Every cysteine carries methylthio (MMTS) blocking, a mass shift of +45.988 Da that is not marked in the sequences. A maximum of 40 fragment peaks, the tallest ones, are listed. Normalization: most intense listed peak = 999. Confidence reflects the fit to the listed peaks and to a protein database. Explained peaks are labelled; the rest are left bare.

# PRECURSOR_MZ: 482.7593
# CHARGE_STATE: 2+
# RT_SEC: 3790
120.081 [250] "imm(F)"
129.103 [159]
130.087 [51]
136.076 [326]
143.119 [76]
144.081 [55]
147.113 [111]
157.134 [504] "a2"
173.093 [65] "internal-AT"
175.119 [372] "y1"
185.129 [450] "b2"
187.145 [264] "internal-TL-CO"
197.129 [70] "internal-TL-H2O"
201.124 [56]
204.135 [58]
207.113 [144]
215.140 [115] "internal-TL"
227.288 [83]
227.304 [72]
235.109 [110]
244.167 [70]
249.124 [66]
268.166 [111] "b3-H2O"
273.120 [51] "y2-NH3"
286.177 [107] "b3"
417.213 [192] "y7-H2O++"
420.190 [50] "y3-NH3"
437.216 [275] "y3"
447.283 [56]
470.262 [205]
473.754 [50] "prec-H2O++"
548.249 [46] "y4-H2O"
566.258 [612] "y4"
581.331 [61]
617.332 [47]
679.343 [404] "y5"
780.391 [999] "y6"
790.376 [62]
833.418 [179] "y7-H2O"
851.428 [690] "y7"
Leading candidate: IATLEFDR
Confidence: 0.99
Theoretical neutral mass: 963.5025 Da
Precursor mass error: +1.6 ppm
Share of listed intensity explained: 76%
Bonds covered: 6 of 7
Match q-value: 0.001

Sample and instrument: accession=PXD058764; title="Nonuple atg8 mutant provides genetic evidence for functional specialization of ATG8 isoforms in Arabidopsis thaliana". In terms of species, the sample is from Arabidopsis thaliana. Sample conditions: strain: Col-0; material: seedlings, 7-day-old; extract: streptavidin pull-down of biotinylated proteins, on-bead trypsin digest. The peptides result from digestion with trypsin. Measured on Orbitrap Exploris 480 (HCD).